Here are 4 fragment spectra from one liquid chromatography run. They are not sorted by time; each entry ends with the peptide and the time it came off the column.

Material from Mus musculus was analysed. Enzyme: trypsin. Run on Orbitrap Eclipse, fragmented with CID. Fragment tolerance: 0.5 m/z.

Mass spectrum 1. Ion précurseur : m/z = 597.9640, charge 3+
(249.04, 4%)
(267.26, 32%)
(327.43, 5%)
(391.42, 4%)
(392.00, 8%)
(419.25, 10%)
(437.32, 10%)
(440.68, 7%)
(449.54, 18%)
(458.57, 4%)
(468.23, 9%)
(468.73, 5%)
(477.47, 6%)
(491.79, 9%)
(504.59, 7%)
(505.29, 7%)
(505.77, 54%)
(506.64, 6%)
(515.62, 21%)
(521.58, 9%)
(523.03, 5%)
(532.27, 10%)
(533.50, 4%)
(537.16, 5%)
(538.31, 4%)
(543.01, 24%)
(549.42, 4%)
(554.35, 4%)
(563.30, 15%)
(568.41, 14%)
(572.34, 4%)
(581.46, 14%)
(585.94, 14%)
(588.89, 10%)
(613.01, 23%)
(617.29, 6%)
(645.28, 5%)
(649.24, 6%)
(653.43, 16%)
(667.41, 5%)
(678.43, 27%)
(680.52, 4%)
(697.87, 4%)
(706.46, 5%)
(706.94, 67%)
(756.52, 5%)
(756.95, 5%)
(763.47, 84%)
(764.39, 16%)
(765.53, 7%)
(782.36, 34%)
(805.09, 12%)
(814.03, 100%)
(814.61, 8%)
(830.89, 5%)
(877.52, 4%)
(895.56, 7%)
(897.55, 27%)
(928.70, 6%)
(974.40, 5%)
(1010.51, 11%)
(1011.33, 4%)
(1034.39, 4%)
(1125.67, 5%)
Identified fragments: {"y2": 267.26, "b4 2+ or y7 2+": 392.00, "y4-H2O": 419.25, "y4": 437.32, "b5 2+": 449.54, "b1": 468.23, "b6 2+": 505.77, "b7 2+": 563.30, "y5": 568.41, "b8 2+": 613.01, "b3": 653.43, "y6": 667.41, "b9 2+": 678.43, "b10 2+": 706.94, "b11 2+": 763.47, "y7 or b4": 782.36, "b12-H2O 2+": 805.09, "b12 2+": 814.03, "y8": 895.56, "b5": 897.55, "y9 or b6": 1010.51, "b7": 1125.67}
Possible identities:
  [TMTpro]-YGQEDIDVMGLTF - 99%
RT: 140.6 min

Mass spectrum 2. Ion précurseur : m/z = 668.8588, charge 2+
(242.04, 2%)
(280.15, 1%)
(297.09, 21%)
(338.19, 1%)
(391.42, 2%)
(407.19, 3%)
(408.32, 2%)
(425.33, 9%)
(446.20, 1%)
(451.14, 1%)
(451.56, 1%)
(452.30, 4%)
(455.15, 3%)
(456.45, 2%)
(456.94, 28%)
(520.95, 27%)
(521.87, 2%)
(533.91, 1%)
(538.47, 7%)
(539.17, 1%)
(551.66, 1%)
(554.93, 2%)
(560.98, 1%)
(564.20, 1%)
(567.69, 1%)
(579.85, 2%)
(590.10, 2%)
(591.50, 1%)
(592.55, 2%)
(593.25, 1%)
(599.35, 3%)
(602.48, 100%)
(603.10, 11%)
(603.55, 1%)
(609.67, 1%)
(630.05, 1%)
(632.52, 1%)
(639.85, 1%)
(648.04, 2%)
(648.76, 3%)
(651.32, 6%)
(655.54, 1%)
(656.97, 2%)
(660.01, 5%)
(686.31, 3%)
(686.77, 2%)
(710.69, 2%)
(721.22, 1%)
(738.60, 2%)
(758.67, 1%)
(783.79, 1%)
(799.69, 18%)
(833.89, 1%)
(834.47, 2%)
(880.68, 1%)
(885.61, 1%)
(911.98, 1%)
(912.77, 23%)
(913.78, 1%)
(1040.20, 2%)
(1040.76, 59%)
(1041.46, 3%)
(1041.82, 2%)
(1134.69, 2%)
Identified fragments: {"y2": 297.09, "y3-H2O": 407.19, "y3": 425.33, "b1": 452.30, "y4": 538.47, "b2": 599.35, "y5": 651.32, "prec-H2O 2+": 660.01, "b3": 686.31, "b4": 799.69, "b5": 912.77, "b5 iso1": 913.78, "b6": 1040.76}
Possible identities:
  [TMTpro]-FFSLLQYD - 99%
RT: 146.2 min

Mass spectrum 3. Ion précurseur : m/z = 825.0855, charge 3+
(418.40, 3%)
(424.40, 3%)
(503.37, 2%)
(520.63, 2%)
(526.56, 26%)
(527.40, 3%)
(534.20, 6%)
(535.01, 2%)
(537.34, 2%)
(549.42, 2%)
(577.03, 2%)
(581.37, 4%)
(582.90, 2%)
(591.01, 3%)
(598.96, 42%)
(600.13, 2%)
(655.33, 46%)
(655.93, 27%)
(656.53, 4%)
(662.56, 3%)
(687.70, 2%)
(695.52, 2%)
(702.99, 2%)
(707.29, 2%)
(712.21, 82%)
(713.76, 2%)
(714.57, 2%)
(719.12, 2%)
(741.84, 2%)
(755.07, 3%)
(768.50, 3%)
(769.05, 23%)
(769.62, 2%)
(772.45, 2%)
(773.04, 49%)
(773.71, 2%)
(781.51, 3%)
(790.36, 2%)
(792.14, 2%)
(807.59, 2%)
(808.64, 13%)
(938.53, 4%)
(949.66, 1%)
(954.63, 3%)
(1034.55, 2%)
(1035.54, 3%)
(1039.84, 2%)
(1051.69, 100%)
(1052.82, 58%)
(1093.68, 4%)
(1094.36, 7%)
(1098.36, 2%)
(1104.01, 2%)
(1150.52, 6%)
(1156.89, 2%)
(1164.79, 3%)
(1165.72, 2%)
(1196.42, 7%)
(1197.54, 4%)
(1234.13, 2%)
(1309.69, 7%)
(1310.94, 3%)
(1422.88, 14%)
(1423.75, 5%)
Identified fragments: {"b1": 418.40, "y8 2+": 526.56, "y9 2+": 582.90, "b7 2+": 598.96, "b8 2+": 655.33, "y5": 662.56, "b9-H2O 2+": 702.99, "b9 2+": 712.21, "y12 2+": 768.50, "y6-H2O": 807.59, "y6-NH3": 808.64, "b5": 938.53, "y8": 1051.69, "y8 iso1": 1052.82, "b15 2+": 1093.68, "y9": 1164.79, "y9 iso1": 1165.72, "b8": 1309.69, "b9": 1422.88, "b9 iso1": 1423.75}
Possible identities:
  [TMTpro]-IMDNC[Carbamidomethyl]EELIPEYLNFIR - 99%
RT: 138.0 min

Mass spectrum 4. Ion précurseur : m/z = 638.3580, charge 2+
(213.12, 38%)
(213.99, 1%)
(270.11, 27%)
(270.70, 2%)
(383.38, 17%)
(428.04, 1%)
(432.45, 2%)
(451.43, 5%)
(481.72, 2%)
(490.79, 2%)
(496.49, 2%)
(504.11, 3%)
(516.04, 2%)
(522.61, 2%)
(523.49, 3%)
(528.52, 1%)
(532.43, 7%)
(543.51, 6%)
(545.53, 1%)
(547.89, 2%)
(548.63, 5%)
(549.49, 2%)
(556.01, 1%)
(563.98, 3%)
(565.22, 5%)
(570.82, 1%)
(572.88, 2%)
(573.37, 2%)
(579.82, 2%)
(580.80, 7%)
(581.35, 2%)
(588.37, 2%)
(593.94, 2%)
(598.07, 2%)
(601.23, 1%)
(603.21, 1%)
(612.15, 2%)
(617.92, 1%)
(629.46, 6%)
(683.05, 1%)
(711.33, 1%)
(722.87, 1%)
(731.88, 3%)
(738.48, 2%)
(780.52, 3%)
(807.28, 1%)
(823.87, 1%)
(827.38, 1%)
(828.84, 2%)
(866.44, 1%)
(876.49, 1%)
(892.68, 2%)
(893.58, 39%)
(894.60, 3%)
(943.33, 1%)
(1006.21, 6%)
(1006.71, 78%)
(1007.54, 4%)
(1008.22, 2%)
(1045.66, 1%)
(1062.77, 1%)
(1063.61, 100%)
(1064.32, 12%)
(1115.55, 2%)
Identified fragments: {"y2": 213.12, "y3": 270.11, "y4": 383.38, "y5": 496.49, "prec-H2O 2+": 629.46, "b4": 780.52, "b5": 893.58, "b5 iso1": 894.60, "b6": 1006.71, "b6 iso1": 1007.54, "b7": 1063.61}
Possible identities:
  [TMTpro]-WTGMIIGPP - 98%
RT: 126.2 min